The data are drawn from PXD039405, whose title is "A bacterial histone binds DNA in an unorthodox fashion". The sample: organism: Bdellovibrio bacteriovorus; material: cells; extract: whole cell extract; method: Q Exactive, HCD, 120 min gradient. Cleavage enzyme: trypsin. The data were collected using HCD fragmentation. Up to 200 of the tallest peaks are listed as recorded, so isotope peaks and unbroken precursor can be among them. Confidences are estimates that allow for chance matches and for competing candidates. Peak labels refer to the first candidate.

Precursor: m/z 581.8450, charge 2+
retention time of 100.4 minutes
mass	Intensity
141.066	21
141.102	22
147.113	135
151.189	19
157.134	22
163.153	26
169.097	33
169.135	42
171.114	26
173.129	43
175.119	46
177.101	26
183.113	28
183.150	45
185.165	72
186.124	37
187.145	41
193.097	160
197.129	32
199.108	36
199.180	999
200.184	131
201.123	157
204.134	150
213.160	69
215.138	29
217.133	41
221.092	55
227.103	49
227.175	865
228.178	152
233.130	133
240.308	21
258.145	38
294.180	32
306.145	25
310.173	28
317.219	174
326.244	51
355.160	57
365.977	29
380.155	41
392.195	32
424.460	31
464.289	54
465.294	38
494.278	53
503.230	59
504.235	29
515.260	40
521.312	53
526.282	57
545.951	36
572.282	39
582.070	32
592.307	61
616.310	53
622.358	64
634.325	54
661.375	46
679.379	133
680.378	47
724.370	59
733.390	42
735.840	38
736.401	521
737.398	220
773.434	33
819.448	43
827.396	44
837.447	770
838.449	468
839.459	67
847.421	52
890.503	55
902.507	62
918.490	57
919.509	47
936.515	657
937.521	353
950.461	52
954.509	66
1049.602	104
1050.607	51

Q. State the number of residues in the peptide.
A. Length: 12 residues.

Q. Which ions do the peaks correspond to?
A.
147.113	y1
171.114	internal-LG
173.129	internal-VT-28
183.113	internal-VT-18
185.165	internal-LV-28
186.124	y2-18
199.180	a2
200.184	a2+i
201.123	internal-VT
204.134	y2
213.160	internal-LV
227.175	b2
228.178	b2+i
258.145	internal-VTG
306.145	internal-TGF
317.219	y3
326.244	b3
464.289	y4
521.312	y5
622.358	y6
661.375	y7-18
679.379	y7
680.378	y7+i
736.401	y8
737.398	y8+i
837.447	y9
838.449	y9+i
839.459	y9+2i
936.515	y10
937.521	y10+i
1049.602	y11
1050.607	y11+i

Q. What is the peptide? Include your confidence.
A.
#1 ILVTGGTGFLGK, probability 99%

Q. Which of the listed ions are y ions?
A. y1, y2, y3, y4, y5, y6, y7, y8, y9, y10 and y11.

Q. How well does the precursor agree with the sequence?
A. Theory gives m/z 581.8452; the error is then -0.3 ppm.

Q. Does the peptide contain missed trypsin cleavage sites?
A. The peptide contains none.